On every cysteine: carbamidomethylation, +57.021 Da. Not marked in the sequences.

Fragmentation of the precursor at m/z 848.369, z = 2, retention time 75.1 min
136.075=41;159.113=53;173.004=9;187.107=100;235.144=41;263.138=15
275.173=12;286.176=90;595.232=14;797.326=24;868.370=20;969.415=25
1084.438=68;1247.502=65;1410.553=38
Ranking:
* SVVYYDTATTCCAGK (0.99)
Formula: C71H110N18O26S2 | Calculated mass: 1694.7280 Da | Source protein: Uncharacterized protein (THAPSDRAFT_24564, B8CAS8) | Measured neutral mass: 1694.723 Da
Assigned peaks: 136.075 (imm(Y)); 159.113 (a2); 187.107 (b2); 235.144 (internal-VY-CO); 263.138 (internal-VY); 275.173 (y3); 286.176 (b3); 595.232 (y5); 797.326 (y7); 868.370 (y8); 969.415 (y9); 1084.438 (y10); 1247.502 (y11); 1410.553 (y12)

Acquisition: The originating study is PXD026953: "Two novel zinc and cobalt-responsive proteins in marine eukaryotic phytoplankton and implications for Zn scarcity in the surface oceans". Experimental condition: organism: Thalassiosira pseudonana; strain: CCMP1335; material: whole cells; treatment: zinc added (no cobalt); time: log phase; medium: EDTA-buffered trace metal seawater medium. Proteolytic enzyme: trypsin. For these measurements the instrument was Q Exactive.